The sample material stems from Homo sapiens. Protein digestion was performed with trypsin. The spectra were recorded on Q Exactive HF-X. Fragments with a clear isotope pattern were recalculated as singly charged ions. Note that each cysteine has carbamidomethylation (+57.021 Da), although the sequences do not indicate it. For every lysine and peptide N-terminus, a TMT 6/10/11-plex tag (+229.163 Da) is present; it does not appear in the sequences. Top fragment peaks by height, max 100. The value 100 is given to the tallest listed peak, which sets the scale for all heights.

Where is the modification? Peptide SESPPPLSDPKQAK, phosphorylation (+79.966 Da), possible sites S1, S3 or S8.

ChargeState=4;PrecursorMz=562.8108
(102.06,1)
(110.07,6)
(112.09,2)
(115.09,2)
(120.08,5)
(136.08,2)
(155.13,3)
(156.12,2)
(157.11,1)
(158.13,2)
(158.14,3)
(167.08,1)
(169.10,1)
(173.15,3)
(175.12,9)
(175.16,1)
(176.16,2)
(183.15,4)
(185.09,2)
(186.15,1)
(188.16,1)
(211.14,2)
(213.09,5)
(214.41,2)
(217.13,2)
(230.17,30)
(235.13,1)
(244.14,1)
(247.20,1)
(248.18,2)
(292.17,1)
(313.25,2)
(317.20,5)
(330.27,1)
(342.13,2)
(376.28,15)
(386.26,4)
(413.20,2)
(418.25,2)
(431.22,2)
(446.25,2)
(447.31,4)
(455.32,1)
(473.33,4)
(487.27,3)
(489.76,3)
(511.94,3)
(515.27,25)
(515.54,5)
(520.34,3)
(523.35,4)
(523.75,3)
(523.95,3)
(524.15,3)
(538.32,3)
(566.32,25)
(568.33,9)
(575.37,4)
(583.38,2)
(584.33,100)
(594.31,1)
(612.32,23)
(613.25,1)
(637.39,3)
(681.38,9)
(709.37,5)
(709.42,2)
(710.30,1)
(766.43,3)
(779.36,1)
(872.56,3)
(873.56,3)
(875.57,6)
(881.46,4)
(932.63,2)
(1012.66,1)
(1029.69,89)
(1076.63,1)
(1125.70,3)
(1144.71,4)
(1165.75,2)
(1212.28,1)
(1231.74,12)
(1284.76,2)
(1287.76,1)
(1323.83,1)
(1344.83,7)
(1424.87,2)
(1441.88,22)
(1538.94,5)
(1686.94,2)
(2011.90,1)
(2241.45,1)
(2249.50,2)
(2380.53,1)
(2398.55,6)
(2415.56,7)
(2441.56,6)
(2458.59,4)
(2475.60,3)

Modification at S3 explains b1 at 317.20 and b2 at 446.25; modification at S1 does not. Placement on S3 fits y7 at 1231.74, y8 at 1344.83 and y9 at 1441.88; placement on S8 does not. SES[Phospho]PPPLSDPKQAK, with S3 as the site.

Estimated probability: 99%
Identified fragments: [(102.06, "immonium E"), (230.17, "intact tag"), (292.17, "int(PPP)"), (317.20, "b1"), (376.28, "y1"), (413.20, "int(PLSD)"), (418.25, "a2"), (446.25, "b2"), (447.31, "y2"), (515.27, "b3-H3PO4"), (538.32, "p-H3PO4^4"), (575.37, "y3"), (583.38, "int(PKQ)"), (612.32, "b4-H3PO4"), (613.25, "b3"), (709.37, "b5-H3PO4"), (710.30, "b4"), (932.63, "y4"), (1012.66, "y5-NH3"), (1029.69, "y5"), (1144.71, "y6"), (1231.74, "y7"), (1344.83, "y8"), (1441.88, "y9"), (1538.94, "y10")]